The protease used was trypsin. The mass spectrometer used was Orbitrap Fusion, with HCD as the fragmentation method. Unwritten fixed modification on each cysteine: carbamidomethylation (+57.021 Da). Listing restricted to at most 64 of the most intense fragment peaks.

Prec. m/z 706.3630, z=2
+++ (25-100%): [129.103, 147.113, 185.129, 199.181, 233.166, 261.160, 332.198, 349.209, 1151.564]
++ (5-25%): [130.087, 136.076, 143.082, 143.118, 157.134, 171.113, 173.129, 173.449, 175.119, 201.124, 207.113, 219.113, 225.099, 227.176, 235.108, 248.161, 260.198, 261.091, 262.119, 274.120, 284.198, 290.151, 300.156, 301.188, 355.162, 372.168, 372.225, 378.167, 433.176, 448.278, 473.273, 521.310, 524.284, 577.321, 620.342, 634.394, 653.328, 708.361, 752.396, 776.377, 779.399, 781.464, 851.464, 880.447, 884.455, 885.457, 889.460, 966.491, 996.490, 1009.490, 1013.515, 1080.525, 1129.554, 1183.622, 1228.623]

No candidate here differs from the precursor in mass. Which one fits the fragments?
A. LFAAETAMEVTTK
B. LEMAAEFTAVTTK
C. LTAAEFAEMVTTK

Answer: A
Matched b and y ions stand at 13 for A, 4 for B and 6 for C.

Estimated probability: 0.99
Peak labels: 233.166 a2+; 261.160 b2+; 147.113 y1+; 332.198 b3+; 1151.564 y11+; 129.103 y1-H2O+; 349.209 y3+; 880.447 y8+; 448.278 y4+; 708.361 y6+; 779.399 y7+; 130.087 y1-NH3+; 1080.525 y10+; 577.321 y5+; 1009.490 y9+; 219.113 internal-FA; 248.161 y2+; 201.124 internal-VT; 173.129 internal-VT-CO; 433.176 internal-ETAM; 290.151 internal-FAA; 261.091 internal-ME; 143.082 internal-AA
Probably co-isolated: LAVYDVVESVYR/2 at m/z 706.87, with 175.119 y1+; 185.129 b2+; 284.198 b3+; 524.284 y4+; 653.328 y5+; 752.396 y6+; 851.464 y7+; 966.491 y8+; 1129.554 y9+; 1228.623 y10+